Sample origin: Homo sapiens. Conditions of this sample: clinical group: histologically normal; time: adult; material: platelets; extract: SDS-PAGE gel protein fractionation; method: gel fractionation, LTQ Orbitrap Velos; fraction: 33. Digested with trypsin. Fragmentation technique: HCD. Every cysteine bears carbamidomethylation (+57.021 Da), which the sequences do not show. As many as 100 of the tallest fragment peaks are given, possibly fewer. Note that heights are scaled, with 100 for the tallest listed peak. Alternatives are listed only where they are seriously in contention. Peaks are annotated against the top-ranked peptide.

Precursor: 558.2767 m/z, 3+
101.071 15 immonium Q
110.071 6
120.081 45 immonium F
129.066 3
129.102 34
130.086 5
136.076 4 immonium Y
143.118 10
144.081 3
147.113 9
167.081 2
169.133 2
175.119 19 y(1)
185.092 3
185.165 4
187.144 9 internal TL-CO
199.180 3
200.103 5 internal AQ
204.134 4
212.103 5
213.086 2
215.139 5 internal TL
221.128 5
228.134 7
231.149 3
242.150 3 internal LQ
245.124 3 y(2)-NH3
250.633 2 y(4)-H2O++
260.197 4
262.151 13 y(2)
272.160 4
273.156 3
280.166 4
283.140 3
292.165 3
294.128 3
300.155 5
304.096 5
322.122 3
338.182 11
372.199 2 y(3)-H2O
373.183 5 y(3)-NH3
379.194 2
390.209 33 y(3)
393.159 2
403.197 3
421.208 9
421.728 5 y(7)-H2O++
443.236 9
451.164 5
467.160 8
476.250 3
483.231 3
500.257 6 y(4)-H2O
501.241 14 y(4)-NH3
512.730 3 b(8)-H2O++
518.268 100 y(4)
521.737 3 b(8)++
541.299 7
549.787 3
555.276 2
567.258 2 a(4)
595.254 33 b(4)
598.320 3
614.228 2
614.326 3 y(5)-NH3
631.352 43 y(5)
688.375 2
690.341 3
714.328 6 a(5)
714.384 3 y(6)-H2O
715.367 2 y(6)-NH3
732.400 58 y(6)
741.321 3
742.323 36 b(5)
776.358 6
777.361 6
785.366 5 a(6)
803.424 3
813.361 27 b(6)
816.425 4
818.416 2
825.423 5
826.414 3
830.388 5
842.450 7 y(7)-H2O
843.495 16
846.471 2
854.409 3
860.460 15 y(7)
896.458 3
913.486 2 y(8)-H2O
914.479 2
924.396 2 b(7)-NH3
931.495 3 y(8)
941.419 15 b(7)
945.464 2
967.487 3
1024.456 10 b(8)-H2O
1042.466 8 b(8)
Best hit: (+43.01)-KYEMFAQTLQQSR
Assignment confidence: 99%
Lower-ranked matches: none found
Error: +2.6 ppm; Explained intensity: 66%; Backbone bonds with an ion: 9 of 12; Residues the ladder does not order: K1-M4